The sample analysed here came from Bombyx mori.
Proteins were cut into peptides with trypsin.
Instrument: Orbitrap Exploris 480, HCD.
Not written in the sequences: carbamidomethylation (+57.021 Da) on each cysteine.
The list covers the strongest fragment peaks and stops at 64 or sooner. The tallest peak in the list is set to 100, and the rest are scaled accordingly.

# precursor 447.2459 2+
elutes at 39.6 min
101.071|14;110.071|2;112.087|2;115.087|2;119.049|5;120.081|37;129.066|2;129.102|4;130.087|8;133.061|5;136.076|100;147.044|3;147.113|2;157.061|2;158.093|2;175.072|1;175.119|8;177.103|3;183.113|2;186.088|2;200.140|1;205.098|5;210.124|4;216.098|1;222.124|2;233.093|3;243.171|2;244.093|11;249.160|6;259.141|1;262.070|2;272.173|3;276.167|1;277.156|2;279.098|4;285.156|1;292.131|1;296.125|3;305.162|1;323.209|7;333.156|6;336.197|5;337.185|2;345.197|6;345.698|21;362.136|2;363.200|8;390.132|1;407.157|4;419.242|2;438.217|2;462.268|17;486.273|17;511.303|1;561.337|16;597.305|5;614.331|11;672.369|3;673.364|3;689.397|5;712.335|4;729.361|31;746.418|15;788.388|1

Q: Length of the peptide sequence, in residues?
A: Number of residues: 8.

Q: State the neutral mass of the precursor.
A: Mass (neutral) 892.477 Da, computed as (m/z − 1.00728) × 2.

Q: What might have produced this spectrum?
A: FGQVVSTR
Confidence: 99%

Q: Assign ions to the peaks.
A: immonium Q at 101.071 | immonium R-NH3 at 112.087 | immonium F at 120.081 | y1-NH3+ at 158.093 | y1+ at 175.119 | a2+ at 177.103 | b2+ at 205.098 | y2-NH3+ at 259.141 | y2+ at 276.167 | internal GQV at 285.156 | a3+ at 305.162 | b3+ at 333.156 | y6-H2O++ at 336.197 | y3+ at 363.200 | y4+ at 462.268 | y5+ at 561.337 | y6-NH3+ at 672.369 | y6+ at 689.397 | y7+ at 746.418

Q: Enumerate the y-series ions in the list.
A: y1, y2, y3, y4, y5, y6 and y7.

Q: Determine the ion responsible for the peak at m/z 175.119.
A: The peak at m/z 175.119 belongs to y1+, i.e. the last residue (R), charge 1+.

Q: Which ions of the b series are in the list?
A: b2 and b3.